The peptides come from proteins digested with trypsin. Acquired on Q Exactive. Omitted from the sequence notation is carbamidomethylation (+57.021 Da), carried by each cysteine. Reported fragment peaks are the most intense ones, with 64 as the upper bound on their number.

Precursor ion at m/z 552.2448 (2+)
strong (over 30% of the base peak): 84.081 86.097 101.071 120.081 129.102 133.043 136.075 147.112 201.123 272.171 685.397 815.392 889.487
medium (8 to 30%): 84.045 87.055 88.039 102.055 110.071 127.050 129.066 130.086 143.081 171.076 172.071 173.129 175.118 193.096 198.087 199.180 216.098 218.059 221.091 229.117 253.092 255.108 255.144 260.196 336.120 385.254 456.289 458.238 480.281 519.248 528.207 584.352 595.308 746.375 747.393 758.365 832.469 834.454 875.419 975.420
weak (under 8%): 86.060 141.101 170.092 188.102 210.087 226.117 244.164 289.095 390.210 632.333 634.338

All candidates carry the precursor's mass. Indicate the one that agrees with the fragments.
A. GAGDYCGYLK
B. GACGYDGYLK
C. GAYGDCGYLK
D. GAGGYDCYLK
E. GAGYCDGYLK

Answer B: GACGYDGYLK. Matched b and y ions: 5 for A, 9 for B, 5 for C, 4 for D and 6 for E.

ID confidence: near certain, 99%
Peaks accounted for:
* 84.081 = Imm-K-NH3
* 86.097 = Imm-L/I
* 88.039 = Imm-D
* 101.071 = a2+
* 129.066 = b2+
* 129.102 = y1-H2O+
* 130.086 = y1-NH3+
* 133.043 = Imm-C(cam)
* 136.075 = Imm-Y
* 147.112 = y1+
* 260.196 = y2+
* 289.095 = b3+
* 336.120 = int GYD
* 480.281 = y4+
* 595.308 = y5+
* 758.365 = y6+
* 815.392 = y7+
* 975.420 = y8+